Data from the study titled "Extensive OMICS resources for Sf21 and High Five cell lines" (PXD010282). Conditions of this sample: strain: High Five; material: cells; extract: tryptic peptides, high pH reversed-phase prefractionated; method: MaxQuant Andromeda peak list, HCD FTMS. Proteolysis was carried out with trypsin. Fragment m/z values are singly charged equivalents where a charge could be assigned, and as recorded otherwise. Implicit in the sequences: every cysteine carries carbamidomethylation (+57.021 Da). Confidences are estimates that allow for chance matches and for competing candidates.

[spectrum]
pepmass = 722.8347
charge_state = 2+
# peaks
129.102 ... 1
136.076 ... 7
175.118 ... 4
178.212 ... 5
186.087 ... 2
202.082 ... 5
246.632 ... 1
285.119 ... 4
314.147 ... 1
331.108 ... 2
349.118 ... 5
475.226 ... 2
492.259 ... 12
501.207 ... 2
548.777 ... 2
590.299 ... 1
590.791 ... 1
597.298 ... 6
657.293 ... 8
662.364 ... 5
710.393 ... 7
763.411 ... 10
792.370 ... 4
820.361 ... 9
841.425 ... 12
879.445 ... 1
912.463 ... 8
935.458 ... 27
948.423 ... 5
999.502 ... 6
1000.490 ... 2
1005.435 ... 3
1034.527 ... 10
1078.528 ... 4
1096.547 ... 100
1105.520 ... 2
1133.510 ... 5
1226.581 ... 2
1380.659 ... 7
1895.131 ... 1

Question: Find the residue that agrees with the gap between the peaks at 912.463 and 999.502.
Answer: With a residue mass of 87.032, serine (S) matches the gap of 87.039.

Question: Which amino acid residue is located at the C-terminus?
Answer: That is arginine (R).

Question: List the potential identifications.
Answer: NSM[Oxidation]PSAMLSTYAR - 99%

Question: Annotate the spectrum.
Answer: y1 (175.118), y5 (597.298), y7 (841.425), y8 (912.463), y9 (999.502), y10 (1096.547), y10(2+) (548.777), b2 (202.082), b3 (349.118), y4-H2O (492.259), y10-H2O (1078.528), y12-NH3(2+) (657.293), b3-CH4SO (285.119), b3-H2O (331.108), immonium Y (136.076)

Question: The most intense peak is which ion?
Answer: Peak at m/z 1096.547, assigned y10: the last 10 residues (PSAMLSTYAR), charge 1+.

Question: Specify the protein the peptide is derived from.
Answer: Wiskott-Aldrich syndrome protein family member (LOC118271576, A0A2H1W8Z2, Spodoptera frugiperda), residues 117 to 129; the same sequence is also encoded elsewhere (other genes: 1).